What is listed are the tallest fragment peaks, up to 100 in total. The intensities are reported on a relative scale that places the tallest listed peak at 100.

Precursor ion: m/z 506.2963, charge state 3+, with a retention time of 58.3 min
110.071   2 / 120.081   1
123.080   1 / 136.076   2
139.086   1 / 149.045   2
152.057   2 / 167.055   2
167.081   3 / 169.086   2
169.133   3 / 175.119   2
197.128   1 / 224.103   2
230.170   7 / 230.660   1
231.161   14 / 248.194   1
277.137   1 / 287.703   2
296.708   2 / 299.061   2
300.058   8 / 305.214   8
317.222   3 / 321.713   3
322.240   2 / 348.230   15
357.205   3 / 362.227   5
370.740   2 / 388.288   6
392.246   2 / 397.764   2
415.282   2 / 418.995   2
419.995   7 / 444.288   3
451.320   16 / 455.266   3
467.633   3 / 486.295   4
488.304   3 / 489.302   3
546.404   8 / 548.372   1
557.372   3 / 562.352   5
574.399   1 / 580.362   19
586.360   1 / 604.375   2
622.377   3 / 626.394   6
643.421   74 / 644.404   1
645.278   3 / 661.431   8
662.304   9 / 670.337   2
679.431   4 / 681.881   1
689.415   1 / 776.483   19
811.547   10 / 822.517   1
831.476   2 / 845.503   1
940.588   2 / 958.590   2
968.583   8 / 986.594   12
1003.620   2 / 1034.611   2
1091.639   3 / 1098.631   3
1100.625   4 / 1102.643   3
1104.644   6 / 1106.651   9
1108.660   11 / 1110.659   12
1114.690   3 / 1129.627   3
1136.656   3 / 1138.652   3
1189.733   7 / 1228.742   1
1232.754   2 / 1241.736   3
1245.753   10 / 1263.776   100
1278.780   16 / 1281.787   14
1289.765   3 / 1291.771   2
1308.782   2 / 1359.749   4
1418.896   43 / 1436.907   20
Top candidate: [TMTpro]-RLS[Phospho]PVEK[TMTpro], probability 0.99
Modifications: a TMTpro tag on the N-terminus, phosphorylation on S3 and a TMTpro tag on K7; Formula: C52[13C]14H116N13[15N]4O20P; Theoretical neutral mass: 1515.8671 Da; Explained intensity: 28%; Cleavages seen: 6 of 6; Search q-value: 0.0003; Source protein: Transcription factor ETV6 (Etv6, P97360); Species: Mus musculus; Order not shown by the fragments: none
Identified fragments:
b1²⁺ 231.161
b2²⁺ 287.703
cleaved tag 305.214
b4-H3PO4²⁺ 370.740
y1 451.320
a2 546.404
b2-NH3 557.372
y2-H2O 562.352
b2 574.399
y2 580.362
b3-H3PO4 643.421
y3 679.431
y4 776.483
y5-H3PO4 845.503
y6-H3PO4 958.590
b6-H3PO4 968.583

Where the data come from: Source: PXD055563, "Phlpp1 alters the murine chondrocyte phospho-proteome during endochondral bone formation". The sample material stems from Mus musculus. The sample: material: chondrocytes; extract: phosphopeptide enriched (Fe-NTA); fraction: 03. The peptides come from proteins digested with trypsin. For these measurements the instrument was Orbitrap Fusion Lumos.